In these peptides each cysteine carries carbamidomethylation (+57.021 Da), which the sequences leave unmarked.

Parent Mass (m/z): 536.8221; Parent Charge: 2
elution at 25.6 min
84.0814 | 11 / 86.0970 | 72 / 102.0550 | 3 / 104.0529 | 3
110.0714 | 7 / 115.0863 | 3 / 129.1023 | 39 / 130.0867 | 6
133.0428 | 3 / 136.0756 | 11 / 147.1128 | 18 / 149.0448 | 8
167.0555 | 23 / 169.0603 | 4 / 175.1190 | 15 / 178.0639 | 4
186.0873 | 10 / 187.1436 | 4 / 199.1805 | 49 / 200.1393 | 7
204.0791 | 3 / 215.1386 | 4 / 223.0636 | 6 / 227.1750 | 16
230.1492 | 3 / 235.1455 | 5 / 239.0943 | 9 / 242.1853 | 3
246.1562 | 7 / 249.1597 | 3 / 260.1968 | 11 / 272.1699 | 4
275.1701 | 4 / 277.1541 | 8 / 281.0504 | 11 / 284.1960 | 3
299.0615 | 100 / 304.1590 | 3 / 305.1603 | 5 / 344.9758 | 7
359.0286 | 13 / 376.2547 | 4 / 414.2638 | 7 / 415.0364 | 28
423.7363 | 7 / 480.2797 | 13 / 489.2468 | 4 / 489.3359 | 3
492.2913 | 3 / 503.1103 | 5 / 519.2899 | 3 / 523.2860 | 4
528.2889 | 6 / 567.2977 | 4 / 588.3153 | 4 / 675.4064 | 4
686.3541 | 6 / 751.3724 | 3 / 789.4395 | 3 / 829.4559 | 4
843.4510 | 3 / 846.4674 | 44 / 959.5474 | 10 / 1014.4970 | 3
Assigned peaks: 147.1128 (y1); 376.2547 (y3); 489.3359 (y4); 675.4064 (y6); 789.4395 (y7); 846.4674 (y8); 423.7363 (y8²⁺); 959.5474 (y9); 480.2797 (y9²⁺); 227.1750 (b2); 284.1960 (b3); 129.1023 (y1-H2O); 130.0867 (y1-NH3); 199.1805 (a2); 84.0814 (imm. K-NH3); 86.0970 (imm. L/I); 102.0550 (imm. E)
First choice: ILGNGELTKK
Probability correct: 99%
Mods: none
Monoisotopic mass: 1071.6288 Da
Error: +0.8 ppm
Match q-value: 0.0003
Order taken from the database: G5-E6, T8-K9

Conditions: The proteins had been digested by trypsin.